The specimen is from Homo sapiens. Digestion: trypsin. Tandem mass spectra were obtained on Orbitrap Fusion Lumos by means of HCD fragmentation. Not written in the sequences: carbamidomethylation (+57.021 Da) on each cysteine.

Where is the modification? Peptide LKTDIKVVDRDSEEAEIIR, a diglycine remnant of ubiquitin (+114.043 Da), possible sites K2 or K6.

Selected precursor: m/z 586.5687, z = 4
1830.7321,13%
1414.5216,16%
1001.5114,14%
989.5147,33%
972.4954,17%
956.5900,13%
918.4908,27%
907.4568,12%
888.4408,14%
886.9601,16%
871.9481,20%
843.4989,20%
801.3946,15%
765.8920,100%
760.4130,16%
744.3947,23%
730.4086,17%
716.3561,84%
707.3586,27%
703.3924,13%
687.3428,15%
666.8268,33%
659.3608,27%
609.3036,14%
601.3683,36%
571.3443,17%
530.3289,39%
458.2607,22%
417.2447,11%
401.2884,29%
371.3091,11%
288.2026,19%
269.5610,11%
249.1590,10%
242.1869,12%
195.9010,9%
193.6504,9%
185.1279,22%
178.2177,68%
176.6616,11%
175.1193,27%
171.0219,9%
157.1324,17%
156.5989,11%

The location is K6: LKTDIK[GG]VVDRDSEEAEIIR. The signal assigned to b4 at 458.2607, b5 at 571.3443 and y14^2 at 886.9601 is compatible with K6 and not with K2.

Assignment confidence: almost certain, 99%
Ion assignments: {"y1": 175.1193, "b2": 242.1869, "y2": 288.2026, "y3": 401.2884, "b4": 458.2607, "y4": 530.3289, "b5": 571.3443, "y5": 601.3683, "y10^2": 609.3036, "y11^2": 666.8268, "y12-H2O^2": 707.3586, "y12^2": 716.3561, "y6": 730.4086, "y13^2": 765.8920, "b14^2": 871.9481, "y14^2": 886.9601}